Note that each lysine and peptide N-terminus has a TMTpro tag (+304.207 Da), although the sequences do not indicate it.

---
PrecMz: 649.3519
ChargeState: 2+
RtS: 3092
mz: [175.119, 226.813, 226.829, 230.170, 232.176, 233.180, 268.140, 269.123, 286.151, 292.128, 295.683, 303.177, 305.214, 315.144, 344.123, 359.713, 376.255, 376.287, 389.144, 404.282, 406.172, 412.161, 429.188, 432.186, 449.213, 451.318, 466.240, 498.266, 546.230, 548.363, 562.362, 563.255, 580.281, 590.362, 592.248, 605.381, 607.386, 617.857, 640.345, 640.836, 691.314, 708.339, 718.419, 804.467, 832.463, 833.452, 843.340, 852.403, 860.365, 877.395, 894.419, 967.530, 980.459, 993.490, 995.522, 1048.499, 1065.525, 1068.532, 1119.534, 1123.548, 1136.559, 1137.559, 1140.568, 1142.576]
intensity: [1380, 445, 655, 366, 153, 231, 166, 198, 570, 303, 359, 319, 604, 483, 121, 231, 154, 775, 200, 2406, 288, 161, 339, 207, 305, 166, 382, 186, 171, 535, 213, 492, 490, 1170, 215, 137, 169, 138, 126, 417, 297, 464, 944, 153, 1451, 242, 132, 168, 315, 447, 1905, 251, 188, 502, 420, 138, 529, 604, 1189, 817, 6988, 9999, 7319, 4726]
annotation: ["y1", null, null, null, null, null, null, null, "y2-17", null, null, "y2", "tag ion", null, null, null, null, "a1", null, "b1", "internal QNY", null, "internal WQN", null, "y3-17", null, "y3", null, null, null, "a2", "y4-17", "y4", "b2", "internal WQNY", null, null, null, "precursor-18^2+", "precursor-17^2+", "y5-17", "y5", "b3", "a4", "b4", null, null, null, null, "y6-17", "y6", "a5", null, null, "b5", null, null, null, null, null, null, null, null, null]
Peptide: VWQNYQR
Confidence: 0.99
Molecular formula: C53[13C]7H89N15[15N]2O15
Calculated monoisotopic mass: 1296.6900 Da
Precursor error: -0.5 ppm
Cleavages seen: 6 of 6
Organism: Bdellovibrio bacteriovorus
Order not fixed by the main ion series: none

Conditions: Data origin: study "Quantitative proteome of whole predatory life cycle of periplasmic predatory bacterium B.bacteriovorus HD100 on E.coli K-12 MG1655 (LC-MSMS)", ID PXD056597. The sample was taken from Bdellovibrio bacteriovorus HD100. The digestion used trypsin. The instrument in this experiment was Orbitrap Fusion Lumos.